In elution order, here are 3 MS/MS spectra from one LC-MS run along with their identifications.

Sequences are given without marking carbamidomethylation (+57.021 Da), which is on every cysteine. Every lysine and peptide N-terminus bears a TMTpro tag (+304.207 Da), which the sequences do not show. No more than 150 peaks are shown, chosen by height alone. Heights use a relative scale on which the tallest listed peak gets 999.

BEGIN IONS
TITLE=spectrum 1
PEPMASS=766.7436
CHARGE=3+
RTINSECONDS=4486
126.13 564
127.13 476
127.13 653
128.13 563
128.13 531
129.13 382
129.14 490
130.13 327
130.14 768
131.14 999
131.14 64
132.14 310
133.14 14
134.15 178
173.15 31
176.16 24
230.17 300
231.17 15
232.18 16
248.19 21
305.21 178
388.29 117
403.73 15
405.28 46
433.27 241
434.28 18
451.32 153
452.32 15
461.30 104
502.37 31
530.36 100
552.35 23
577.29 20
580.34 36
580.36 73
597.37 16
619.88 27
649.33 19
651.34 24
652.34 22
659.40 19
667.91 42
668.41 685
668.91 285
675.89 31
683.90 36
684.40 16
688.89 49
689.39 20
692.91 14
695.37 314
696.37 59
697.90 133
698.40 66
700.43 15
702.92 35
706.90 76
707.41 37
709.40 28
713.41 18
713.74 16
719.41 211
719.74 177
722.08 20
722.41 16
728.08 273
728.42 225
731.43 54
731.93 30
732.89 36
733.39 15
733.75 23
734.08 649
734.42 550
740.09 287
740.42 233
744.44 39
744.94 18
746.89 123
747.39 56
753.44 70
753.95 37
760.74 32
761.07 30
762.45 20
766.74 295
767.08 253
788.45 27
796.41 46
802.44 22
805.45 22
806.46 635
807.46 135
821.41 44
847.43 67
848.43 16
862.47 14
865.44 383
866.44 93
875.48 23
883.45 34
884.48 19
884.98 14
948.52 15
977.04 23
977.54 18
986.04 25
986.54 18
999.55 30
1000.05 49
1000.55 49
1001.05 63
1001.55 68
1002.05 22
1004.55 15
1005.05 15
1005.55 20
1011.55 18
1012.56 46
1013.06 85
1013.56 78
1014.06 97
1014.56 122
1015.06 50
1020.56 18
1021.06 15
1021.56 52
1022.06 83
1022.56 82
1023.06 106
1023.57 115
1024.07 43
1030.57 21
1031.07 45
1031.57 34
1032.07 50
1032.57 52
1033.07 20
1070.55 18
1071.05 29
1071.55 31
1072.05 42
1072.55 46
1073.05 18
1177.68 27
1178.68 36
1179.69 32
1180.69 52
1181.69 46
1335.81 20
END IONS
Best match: QFDTS(+79.97)PKPEEK (confidence 0.99)
Elemental formula: C81[13C]21H164N17[15N]6O33P; Calculated monoisotopic mass: 2297.2126 Da; Matched intensity: 71%; Neutral mass: 2297.209 Da
Fragment matches: 451.32: y1, 580.36: y2, 709.40: y3, 806.46: y4, 403.73: y4^2+, 619.88: y5^2+, 1335.81: y6, 668.41: y6^2+, 802.44: y8^2+, 433.27: b1, 580.34: b2, 695.37: b3, 796.41: b4, 746.89: b7^2+, 788.45: y4-H2O, 659.40: y6-H2O^2+, 702.92: y7-H3PO4^2+, 753.44: y8-H3PO4^2+, 884.48: y10-H3PO4^2+, 865.44: b5-H3PO4, 697.90: b7-H3PO4^2+, 405.28: a1, 552.35: a2, 734.08: p-H3PO4^3+, 760.74: p-H2O^3+, 766.74: p^3+, 502.37: internal-PK-CO, 530.36: internal-PK, 305.21: intact tag, 126.13: reporter, 127.13: reporter, 127.13: reporter, 128.13: reporter, 128.13: reporter, 129.13: reporter, 129.14: reporter, 130.13: reporter, 130.14: reporter, 131.14: reporter, 131.14: reporter, 132.14: reporter, 133.14: reporter, 134.15: reporter, 434.28: b1 13C, 452.32: y1 13C, 668.91: y6^2+ 13C, 696.37: b3 13C, 698.40: b7-H3PO4^2+ 13C, 734.42: p-H3PO4^3+ 13C, 747.39: b7^2+ 13C, 753.95: y8-H3PO4^2+ 13C, 761.07: p-H2O^3+ 13C, 767.08: p^3+ 13C, 807.46: y4 13C, 866.44: b5-H3PO4 13C, 884.98: y10-H3PO4^2+ 13C

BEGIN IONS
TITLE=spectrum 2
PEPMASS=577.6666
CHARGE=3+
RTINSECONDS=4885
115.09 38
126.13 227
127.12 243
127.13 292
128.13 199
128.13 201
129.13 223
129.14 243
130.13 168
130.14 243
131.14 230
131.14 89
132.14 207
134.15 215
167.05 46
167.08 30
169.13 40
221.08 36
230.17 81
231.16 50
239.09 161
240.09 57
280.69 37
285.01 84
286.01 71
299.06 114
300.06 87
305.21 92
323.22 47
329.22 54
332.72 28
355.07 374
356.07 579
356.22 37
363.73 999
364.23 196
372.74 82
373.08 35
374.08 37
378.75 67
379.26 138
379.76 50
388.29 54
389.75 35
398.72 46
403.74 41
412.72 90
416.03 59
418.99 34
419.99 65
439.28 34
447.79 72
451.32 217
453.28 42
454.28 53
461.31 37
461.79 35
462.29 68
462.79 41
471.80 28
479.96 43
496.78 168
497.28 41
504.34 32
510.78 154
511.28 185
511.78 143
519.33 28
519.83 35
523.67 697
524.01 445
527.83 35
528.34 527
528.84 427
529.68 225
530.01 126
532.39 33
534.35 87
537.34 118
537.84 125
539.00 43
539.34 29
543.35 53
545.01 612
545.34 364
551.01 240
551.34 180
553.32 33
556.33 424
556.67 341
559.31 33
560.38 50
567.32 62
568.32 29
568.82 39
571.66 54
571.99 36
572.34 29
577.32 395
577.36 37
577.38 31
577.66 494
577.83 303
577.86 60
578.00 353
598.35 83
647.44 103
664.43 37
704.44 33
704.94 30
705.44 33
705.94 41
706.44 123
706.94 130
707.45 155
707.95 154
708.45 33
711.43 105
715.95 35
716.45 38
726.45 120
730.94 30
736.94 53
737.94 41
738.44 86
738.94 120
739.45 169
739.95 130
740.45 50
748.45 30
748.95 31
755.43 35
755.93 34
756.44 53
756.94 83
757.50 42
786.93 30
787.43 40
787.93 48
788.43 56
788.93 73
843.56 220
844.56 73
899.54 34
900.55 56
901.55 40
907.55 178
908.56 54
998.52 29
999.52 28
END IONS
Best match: RVPS(+79.97)PVLM(+15.99)K (confidence 0.99)
Elemental formula: C62[13C]14H134N15[15N]4O21PS; Calculated monoisotopic mass: 1729.9811 Da; Matched intensity: 48%; Neutral mass: 1729.978 Da
Fragment matches: 451.32: y1, 598.35: y2, 711.43: y3, 356.22: y3^2+, 907.55: y5, 454.28: y5^2+, 461.31: b1, 231.16: b1^2+, 560.38: b2, 280.69: b2^2+, 329.22: b3^2+, 412.72: b4^2+, 510.78: b6^2+, 567.32: b7^2+, 534.35: y2-CH4SO, 647.44: y3-CH4SO, 843.56: y5-CH4SO, 543.35: b2-NH3, 726.45: b4-H3PO4, 363.73: b4-H3PO4^2+, 461.79: b6-H3PO4^2+, 532.39: a2, 545.01: p-H3PO4^3+, 556.33: p-CH4SO^3+, 571.66: p-H2O^3+, 577.66: p^3+, 305.21: intact tag, 126.13: reporter, 127.12: reporter, 127.13: reporter, 128.13: reporter, 128.13: reporter, 129.13: reporter, 129.14: reporter, 130.13: reporter, 130.14: reporter, 131.14: reporter, 131.14: reporter, 132.14: reporter, 134.15: reporter, 364.23: b4-H3PO4^2+ 13C, 511.28: b6^2+ 13C, 511.78: b6^2+ 13C2, 545.34: p-H3PO4^3+ 13C, 556.67: p-CH4SO^3+ 13C, 571.99: p-H2O^3+ 13C, 578.00: p^3+ 13C, 844.56: y5-CH4SO 13C, 908.56: y5 13C

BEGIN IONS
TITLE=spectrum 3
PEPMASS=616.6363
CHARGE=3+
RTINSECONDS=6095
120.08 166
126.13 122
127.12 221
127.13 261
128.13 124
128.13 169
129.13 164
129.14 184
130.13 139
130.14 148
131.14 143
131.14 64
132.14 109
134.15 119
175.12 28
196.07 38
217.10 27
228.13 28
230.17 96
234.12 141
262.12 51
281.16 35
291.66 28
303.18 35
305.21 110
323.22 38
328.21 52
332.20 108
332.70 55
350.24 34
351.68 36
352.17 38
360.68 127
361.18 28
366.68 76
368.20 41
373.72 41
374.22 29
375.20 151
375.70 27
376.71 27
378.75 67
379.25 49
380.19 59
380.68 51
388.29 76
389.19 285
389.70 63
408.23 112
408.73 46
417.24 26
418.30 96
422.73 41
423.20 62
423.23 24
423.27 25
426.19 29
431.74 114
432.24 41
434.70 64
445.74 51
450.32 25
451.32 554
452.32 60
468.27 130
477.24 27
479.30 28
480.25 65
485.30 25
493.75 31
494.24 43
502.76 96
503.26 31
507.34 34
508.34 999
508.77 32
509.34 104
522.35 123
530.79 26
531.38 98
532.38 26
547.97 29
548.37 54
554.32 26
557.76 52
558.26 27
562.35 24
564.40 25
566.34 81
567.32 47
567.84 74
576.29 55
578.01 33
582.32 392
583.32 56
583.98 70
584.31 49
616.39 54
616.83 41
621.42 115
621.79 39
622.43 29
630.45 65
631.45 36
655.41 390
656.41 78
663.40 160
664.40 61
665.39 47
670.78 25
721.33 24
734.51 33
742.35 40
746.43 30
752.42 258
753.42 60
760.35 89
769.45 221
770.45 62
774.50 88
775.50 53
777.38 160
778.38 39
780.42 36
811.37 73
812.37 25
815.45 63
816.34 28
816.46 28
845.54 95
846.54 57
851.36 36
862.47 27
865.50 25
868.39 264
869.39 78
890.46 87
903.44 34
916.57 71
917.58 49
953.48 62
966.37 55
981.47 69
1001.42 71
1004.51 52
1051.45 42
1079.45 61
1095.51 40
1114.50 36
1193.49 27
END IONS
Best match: YNCS(+79.97)GLNFGK (confidence 0.99)
Elemental formula: C66[13C]14H125N16[15N]4O25PS; Calculated monoisotopic mass: 1846.8934 Da; Matched intensity: 54%; Neutral mass: 1846.887 Da
Fragment matches: 451.32: y1, 508.34: y2, 655.41: y3, 328.21: y3^2+, 769.45: y4, 468.27: b1, 582.32: b2, 742.35: b3, 966.37: b5, 1079.45: b6, 1193.49: b7, 752.42: y4-NH3, 376.71: y4-NH3^2+, 865.50: y5-NH3, 811.37: b4-H3PO4, 868.39: b5-H3PO4, 981.47: b6-H3PO4, 1095.51: b7-H3PO4, 554.32: a2, 1051.45: a6, 583.98: p-H3PO4^3+, 228.13: internal-LN, 234.12: internal-NF-CO, 262.12: internal-NF, 120.08: imm(F), 305.21: intact tag, 126.13: reporter, 127.12: reporter, 127.13: reporter, 128.13: reporter, 128.13: reporter, 129.13: reporter, 129.14: reporter, 130.13: reporter, 130.14: reporter, 131.14: reporter, 131.14: reporter, 132.14: reporter, 134.15: reporter, 452.32: y1 13C, 509.34: y2 13C, 583.32: b2 13C, 584.31: p-H3PO4^3+ 13C, 656.41: y3 13C, 753.42: y4-NH3 13C, 770.45: y4 13C, 812.37: b4-H3PO4 13C, 869.39: b5-H3PO4 13C

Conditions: TMT-labelled peptides enriched for phosphopeptides (pS/pT/pY), fractionated, analysed by LC-MS with a 180 min gradient. The sample: fraction: 6. The protease here was trypsin. Ion dissociation was performed by HCD.